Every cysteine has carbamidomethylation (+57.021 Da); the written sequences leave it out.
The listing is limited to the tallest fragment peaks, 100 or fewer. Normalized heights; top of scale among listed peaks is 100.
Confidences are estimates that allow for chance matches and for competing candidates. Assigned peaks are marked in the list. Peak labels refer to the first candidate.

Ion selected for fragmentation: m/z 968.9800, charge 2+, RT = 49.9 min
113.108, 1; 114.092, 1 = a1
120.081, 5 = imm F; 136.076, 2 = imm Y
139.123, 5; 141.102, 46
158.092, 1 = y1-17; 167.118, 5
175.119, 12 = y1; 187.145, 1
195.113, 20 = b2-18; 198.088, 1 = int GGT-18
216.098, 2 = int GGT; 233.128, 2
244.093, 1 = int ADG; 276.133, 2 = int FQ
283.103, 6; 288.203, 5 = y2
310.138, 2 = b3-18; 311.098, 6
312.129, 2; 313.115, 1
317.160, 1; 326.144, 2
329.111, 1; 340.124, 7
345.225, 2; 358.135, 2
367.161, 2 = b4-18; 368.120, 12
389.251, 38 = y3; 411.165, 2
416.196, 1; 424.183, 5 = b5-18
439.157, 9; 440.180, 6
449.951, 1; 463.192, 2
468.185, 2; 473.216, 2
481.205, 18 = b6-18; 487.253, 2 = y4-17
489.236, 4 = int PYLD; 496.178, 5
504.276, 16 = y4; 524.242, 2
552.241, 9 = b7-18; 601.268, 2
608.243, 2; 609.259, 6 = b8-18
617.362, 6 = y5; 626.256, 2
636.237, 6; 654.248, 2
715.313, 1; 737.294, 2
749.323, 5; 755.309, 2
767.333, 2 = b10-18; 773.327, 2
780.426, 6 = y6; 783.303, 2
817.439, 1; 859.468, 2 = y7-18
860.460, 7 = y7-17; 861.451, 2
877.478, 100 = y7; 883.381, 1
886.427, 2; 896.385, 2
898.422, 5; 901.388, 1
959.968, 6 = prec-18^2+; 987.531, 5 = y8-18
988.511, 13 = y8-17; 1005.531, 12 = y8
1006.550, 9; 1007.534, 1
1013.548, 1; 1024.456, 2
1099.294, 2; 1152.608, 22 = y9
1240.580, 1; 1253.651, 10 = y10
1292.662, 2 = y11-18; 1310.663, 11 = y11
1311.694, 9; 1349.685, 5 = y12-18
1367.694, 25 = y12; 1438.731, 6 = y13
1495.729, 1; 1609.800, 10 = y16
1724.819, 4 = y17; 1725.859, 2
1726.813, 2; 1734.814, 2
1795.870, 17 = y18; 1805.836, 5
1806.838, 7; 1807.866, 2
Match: (+42.01)-VADGGGAGGTFQPYLDTLR (very likely)
Modified residues: acetylation on the N-terminus | Precursor mass error: +6.6 ppm | Explained intensity: 65% | Protein: Signal recognition particle receptor subunit beta (SRPRB, Q9Y5M8) | Position in protein: 9-27 | Observed mass: 1935.945 Da

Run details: The sample material stems from Homo sapiens. Digestion enzyme: trypsin. Fragmentation type: HCD.